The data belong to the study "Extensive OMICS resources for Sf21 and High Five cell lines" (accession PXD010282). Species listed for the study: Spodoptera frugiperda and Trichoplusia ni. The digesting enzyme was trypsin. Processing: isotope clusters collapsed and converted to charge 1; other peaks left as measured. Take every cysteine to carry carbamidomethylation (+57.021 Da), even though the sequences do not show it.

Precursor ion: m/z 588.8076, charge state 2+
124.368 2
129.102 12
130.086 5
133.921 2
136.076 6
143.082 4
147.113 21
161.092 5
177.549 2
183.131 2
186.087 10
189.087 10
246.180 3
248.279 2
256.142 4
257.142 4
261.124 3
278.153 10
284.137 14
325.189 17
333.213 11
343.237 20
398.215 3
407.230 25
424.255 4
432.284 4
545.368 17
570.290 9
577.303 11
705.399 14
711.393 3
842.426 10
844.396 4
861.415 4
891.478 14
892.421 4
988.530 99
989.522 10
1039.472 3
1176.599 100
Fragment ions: 147.113 y1 +K; 278.153 y2 +M; 577.303 y5 +GEL; 705.399 y6 +K; 891.478 y7 +W; 988.530 y8 +P; 189.087 b2 +ST; 129.102 y1-H2O; 130.086 y1-NH3; 161.092 a2
Putative IDs:
#1 STPWKGELMK 99%
Modified residues: none
Molecular formula: C53H85N13O15S
Monoisotopic mass: 1175.6009 Da
Share of listed intensity explained: 39%
Cleavages seen: 6 of 9